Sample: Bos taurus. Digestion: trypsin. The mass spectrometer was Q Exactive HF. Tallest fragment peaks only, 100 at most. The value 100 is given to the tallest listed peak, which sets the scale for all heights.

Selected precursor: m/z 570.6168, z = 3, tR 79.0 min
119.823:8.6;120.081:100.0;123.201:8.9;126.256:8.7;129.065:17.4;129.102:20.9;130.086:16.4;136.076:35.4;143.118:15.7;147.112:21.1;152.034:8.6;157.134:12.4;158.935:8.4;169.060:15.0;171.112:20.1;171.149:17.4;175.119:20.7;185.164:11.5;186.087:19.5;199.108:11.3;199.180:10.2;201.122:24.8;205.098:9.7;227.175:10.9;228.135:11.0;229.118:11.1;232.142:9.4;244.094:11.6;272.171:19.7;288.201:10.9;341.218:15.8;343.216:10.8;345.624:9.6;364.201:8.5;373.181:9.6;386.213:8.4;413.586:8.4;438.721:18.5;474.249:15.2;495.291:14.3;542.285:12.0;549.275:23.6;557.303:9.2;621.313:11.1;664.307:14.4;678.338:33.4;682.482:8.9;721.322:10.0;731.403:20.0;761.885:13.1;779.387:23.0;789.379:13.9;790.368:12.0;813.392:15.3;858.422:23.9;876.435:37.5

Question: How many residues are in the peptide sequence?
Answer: Length: 17 residues.

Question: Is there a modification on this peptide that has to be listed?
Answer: Nope.

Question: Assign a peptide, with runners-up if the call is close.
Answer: FGSSVAGDIPTGFMAPR (prob. 99%)

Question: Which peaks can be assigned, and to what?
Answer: 120.081 = Imm-F | 175.119 = y(1) | 205.098 = b(2) | 228.135 = int VAG | 229.118 = y(4)-NH3(2+) | 244.094 = int AGD | 272.171 = y(2) | 438.721 = y(8)(2+) | 474.249 = y(4) | 549.275 = b(6) | 621.313 = y(5) | 678.338 = y(6) | 721.322 = b(8) | 779.387 = y(7) | 858.422 = y(8)-H2O | 876.435 = y(8)

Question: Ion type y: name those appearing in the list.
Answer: y1, y2, y4, y5, y6, y7 and y8.